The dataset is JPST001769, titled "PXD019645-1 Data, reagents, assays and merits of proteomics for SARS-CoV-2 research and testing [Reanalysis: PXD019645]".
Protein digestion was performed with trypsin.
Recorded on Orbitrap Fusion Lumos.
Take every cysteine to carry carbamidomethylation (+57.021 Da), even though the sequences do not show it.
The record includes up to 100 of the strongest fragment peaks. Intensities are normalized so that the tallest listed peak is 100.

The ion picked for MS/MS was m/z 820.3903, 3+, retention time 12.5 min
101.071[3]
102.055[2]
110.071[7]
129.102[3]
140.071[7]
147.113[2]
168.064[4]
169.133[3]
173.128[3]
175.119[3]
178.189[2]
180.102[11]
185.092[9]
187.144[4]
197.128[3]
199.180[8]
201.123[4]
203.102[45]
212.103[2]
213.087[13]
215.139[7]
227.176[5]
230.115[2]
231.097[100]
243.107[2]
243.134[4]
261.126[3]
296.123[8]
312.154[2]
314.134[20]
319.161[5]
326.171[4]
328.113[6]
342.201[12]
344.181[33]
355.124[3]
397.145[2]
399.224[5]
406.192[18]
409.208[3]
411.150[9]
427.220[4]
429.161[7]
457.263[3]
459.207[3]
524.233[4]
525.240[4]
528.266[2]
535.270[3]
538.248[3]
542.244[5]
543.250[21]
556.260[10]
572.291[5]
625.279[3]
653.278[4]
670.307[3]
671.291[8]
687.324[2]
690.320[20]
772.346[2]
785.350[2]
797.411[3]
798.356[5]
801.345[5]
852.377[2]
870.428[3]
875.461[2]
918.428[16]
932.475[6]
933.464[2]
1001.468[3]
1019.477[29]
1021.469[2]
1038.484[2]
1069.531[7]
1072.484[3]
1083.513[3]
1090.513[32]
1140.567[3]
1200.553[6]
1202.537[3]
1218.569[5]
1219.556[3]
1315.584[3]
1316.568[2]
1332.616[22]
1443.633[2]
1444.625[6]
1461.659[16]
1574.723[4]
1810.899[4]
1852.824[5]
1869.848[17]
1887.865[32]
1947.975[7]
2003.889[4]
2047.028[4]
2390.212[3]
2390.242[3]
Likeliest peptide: TEILDPDTLENQATVEFHSGDK, 99%
Elemental formula: C105H163N27O41
Mass error: -0.4 ppm
Share of listed intensity explained: 75%
Annotated peaks:
mz,ion
147.11,y1
319.16,y3
406.19,y4
543.25,y5
690.32,y6
918.43,y8
1019.48,y9
1090.51,y10
1218.57,y11
1332.62,y12
1461.66,y13
1887.87,y17
231.10,b2
344.18,b3
457.26,b4
572.29,b5
129.10,y1-H2O
525.24,y5-H2O
801.35,y7-H2O
1001.47,y9-H2O
1200.55,y11-H2O
1315.58,y12-NH3
1443.63,y13-H2O
1444.63,y13-NH3
1869.85,y17-H2O
213.09,b2-H2O
326.17,b3-H2O
203.10,a2
173.13,internal-TV-CO
187.14,internal-TL-CO
197.13,internal-TL-H2O
199.18,internal-IL-CO
201.12,internal-TV
215.14,internal-TL
227.18,internal-IL
243.11,internal-NQ
243.13,internal-EI
296.12,internal-PDT-H2O
314.13,internal-PDT
328.11,internal-DPD
342.20,internal-ILD
397.15,internal-HSGD
427.22,internal-PDTL
429.16,internal-DPDT
459.21,internal-DTLE
556.26,internal-PDTLE
670.31,internal-PDTLEN
101.07,imm. Q
102.06,imm. E
110.07,imm. H